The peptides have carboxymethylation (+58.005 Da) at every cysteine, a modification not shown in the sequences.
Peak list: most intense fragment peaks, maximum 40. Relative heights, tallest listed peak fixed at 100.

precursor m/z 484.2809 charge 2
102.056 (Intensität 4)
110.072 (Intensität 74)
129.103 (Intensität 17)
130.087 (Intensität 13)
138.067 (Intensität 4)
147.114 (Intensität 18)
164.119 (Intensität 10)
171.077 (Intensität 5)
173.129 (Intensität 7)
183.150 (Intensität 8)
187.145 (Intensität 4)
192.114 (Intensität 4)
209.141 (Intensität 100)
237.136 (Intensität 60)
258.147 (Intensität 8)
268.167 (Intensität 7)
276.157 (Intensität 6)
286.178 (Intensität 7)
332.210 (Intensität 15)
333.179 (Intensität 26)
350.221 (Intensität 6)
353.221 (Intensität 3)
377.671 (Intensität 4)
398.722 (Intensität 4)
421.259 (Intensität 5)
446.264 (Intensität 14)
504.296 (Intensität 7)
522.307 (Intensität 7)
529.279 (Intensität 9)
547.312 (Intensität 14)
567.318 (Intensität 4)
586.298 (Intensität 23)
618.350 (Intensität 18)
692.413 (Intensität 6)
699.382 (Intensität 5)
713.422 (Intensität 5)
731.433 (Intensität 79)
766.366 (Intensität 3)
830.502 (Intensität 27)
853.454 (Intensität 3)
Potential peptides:
- HVLATLGEK [99%]
Formula: C43H74N12O13; Precursor error: -2.7 ppm; Bond coverage: 8 of 8; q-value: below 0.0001; Observed mass: 966.547 Da; Residues whose order the peaks leave open: none
Interpreted peaks: 102.056 [E immonium], 110.072 [H immonium], 129.103 [y1-18], 130.087 [y1-17], 147.114 [y1], 209.141 [a2], 237.136 [b2], 258.147 [y2-18], 268.167 [LAT-18 internal], 276.157 [y2], 286.178 [LAT internal], 332.210 [b3-18], 333.179 [y3], 350.221 [b3], 421.259 [b4], 446.264 [y4], 504.296 [b5-18], 522.307 [b5], 547.312 [y5], 618.350 [y6], 692.413 [b7], 713.422 [y7-18], 731.433 [y7], 830.502 [y8]

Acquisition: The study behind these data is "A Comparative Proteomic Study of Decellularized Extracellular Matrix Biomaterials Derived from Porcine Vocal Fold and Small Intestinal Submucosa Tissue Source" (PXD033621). The sample originates from Sus scrofa. Peptides were generated by digestion with trypsin. Spectra from Orbitrap Fusion.